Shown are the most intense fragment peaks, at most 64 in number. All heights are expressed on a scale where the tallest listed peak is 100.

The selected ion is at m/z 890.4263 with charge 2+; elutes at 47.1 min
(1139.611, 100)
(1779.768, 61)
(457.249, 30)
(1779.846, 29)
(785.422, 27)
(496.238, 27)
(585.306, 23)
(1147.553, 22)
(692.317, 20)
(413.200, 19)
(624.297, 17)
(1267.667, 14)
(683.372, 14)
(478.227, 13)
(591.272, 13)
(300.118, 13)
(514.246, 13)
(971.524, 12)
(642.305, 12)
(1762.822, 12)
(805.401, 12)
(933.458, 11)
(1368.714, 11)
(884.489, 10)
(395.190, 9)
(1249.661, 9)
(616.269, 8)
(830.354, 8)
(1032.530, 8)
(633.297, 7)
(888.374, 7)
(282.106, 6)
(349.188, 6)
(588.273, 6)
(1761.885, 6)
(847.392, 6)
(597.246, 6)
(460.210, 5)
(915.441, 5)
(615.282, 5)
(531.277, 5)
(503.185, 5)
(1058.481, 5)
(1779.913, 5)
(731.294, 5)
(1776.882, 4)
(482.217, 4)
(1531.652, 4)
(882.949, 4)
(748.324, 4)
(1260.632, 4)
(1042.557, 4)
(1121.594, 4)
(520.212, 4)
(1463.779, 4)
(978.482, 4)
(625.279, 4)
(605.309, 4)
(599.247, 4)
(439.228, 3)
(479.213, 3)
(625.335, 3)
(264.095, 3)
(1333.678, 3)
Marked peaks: b5-NH3 at 503.185, b5 at 520.212, y6 at 591.272, b6-H2O at 615.282, b6-NH3 at 616.269, b6 at 633.297, y7 at 692.317, b7-NH3 at 731.294, b7 at 748.324, y8 at 805.401, b8 at 847.392, y9-H2O at 915.441, y9 at 933.458, y10 at 1032.530, y11 at 1147.553, y12 at 1260.632, precursor at 1779.846
Suggested sequence: FSGNNIDVQLTGEGNSK
Assignment confidence: 90%
Mods: none
Formula: C74H118N22O29
Monoisotopic mass: 1778.8435 Da
Intensity explained: 23%
From protein: Complement C4B (Chido/Rodgers blood group) (c4b, A0A8D0CMF4)
Location: 1331-1347
Observed mass: 1778.838 Da

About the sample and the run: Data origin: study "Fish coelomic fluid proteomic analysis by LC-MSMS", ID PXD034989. Proteolytic enzyme: trypsin. Instrument: timsTOF Pro.